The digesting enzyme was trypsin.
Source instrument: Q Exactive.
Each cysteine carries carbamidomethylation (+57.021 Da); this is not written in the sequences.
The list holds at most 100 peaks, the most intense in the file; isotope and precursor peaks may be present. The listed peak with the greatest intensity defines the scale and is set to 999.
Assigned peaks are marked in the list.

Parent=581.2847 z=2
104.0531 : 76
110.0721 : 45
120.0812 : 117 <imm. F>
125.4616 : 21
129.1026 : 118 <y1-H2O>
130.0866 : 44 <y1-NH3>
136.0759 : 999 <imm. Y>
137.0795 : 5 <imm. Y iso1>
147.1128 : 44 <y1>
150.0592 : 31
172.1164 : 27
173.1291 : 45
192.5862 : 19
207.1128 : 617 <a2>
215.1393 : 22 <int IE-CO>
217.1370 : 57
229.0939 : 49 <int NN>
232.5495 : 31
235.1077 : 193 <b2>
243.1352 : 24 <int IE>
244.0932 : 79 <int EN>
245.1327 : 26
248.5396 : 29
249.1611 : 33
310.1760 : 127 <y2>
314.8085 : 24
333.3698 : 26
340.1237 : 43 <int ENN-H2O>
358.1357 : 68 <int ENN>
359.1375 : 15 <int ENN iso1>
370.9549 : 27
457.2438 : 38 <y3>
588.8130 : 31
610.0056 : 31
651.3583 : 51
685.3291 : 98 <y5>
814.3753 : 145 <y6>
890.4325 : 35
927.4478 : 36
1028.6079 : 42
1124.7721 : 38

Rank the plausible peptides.
AYIENNFYK - 99%

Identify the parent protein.
Methyl-accepting transducer domain-containing protein (HMPREF9195_01972, A0AA87NPC6, Treponema medium), residues 32 to 40.

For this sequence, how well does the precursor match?
Since the calculated m/z is 581.2824, the error works out to +4.0 ppm.